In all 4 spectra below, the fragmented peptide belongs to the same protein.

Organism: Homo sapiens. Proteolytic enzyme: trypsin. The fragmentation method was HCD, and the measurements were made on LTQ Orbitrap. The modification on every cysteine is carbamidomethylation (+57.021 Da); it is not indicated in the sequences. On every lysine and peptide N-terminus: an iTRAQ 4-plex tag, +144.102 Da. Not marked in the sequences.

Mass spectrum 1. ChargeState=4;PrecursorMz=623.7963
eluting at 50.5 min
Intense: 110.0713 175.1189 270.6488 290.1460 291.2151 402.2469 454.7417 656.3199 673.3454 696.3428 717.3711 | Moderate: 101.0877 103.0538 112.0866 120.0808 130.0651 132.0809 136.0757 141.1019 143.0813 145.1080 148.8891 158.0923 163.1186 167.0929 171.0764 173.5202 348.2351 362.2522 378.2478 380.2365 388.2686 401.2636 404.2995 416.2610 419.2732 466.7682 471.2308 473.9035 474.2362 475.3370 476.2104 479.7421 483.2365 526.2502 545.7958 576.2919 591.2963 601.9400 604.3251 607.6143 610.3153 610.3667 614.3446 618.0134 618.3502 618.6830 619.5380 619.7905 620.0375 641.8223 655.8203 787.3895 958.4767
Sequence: DGFKGDLCEHEENPCQLR
Confidence in the match: 99%
Annotated peaks:
110.07  H immonium
112.09  R-NH3 immonium
120.08  F immonium
145.11  whole tag
158.09  y1-NH3
175.12  y1
416.26  y3
454.74  b6^2
483.24  b10^3
526.25  b11^3
576.29  y4
591.30  b8^2
619.54  precursor-NH3^4
619.79  precursor-NH3^4 M+1
620.04  precursor-NH3^4 M+2
655.82  b9^2
656.32  y5-NH3
673.35  y5
787.39  y6

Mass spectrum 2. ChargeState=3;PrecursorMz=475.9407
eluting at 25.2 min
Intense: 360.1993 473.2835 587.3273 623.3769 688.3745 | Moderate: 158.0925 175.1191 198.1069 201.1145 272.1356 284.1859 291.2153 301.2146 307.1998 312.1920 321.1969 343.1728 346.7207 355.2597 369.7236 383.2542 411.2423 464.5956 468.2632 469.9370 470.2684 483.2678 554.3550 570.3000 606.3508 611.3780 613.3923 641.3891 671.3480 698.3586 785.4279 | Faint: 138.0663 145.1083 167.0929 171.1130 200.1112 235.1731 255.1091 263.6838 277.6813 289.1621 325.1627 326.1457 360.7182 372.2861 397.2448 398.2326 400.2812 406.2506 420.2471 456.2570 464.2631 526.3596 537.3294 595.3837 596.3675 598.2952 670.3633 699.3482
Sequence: RVPGSPTNLANR
Confidence in the match: 99%
Annotated peaks:
145.11  whole tag
158.09  y1-NH3
175.12  y1
272.14  y2-NH3
277.68  b4^2
289.16  y2
301.21  b1
312.19  b5-H2O^2
321.20  b5^2
343.17  y3-NH3
360.20  y3
360.72  b6-H2O^2
369.72  b6^2
372.29  a2
383.25  b2-NH3
400.28  b2
411.24  b7-H2O^2
420.25  b7^2
456.26  y4-NH3
468.26  b8-H2O^2
469.94  precursor-H2O^3
470.27  precursor-NH3^3
473.28  y4
526.36  a4
537.33  b4-NH3
554.36  b4
570.30  y5-NH3
587.33  y5
613.39  a5
623.38  b5-H2O
641.39  b5
670.36  y6-H2O
671.35  y6-NH3
688.37  y6
785.43  y7

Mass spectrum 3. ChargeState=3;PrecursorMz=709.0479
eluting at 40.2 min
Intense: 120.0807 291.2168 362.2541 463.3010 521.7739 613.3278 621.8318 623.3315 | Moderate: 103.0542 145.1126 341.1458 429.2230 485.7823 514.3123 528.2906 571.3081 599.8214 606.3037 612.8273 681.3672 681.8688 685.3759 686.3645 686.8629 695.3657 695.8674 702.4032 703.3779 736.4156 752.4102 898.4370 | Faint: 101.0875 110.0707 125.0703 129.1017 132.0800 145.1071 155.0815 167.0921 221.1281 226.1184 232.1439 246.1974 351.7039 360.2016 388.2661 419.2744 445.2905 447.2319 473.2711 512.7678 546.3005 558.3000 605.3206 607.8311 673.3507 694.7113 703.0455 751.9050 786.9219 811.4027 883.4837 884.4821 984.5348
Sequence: SQSVRPGADVTFICTAK
Confidence in the match: 99%
Annotated peaks:
120.08  F immonium
155.08  internal PG
226.12  internal PGA
232.14  b1
291.22  y1
341.15  internal PGAD
351.70  b5^2
360.20  b2
362.25  y2
429.22  b3-H2O
445.29  y3-H2O
447.23  b3
463.30  y3
512.77  b9-H2O^2
521.77  b9^2
528.29  b4-H2O
546.30  b4
571.31  b10^2
599.82  y9^2
605.32  y4-H2O
606.30  y4-NH3
612.83  b11-H2O^2
613.33  b11-H2O^2 M+1
621.83  b11^2
623.33  y4
685.38  b5-NH3
686.36  b12-H2O^2
686.86  b12-H2O^2 M+1
695.37  b12^2
695.87  b12^2 M+1
702.40  b5
703.05  precursor-H2O^3
703.38  precursor-NH3^3
736.42  y5
751.91  b13^2
752.41  b13^2 M+1
883.48  y6
984.53  y7

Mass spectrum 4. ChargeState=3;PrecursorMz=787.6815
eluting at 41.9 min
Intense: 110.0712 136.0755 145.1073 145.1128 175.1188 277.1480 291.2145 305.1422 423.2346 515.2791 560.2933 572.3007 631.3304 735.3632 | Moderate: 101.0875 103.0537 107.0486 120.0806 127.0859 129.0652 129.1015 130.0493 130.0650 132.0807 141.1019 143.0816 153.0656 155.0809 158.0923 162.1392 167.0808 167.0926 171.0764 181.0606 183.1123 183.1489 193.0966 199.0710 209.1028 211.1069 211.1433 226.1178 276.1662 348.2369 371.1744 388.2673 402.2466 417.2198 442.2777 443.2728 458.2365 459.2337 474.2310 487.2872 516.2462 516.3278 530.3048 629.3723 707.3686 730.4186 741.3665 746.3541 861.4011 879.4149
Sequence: CPIGYSGLSCESCDAHFTR
Confidence in the match: 99%
Annotated peaks:
110.07  H immonium
120.08  F immonium
136.08  Y immonium
158.09  y1-NH3
175.12  y1
183.15  internal PI-CO
209.10  internal AH
211.14  internal PI
276.17  y2
277.15  a1
305.14  b1
423.23  y3
515.28  b3
560.29  y4
572.30  b4
631.33  y5
707.37  a5
735.36  b5
746.35  y6
861.40  b7-H2O
879.41  b7

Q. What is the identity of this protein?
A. Basement membrane-specific heparan sulfate proteoglycan core protein (HSPG2, P98160).